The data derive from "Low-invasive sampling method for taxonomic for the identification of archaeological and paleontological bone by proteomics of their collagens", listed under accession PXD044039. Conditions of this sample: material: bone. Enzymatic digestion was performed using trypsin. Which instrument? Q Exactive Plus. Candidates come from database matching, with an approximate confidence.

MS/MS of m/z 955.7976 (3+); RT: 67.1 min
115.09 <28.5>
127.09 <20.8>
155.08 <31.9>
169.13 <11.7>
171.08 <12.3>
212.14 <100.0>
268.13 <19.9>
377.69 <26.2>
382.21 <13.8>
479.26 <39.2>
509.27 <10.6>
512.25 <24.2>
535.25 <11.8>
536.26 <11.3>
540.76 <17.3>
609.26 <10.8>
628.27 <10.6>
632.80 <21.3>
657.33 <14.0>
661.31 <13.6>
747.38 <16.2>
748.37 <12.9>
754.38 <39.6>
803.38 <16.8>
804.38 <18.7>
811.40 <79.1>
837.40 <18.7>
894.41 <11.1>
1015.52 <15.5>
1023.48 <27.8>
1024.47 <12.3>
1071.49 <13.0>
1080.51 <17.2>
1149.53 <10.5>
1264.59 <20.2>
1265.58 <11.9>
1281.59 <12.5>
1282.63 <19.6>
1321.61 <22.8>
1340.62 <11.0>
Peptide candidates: none found
Measured neutral mass: 2864.371 Da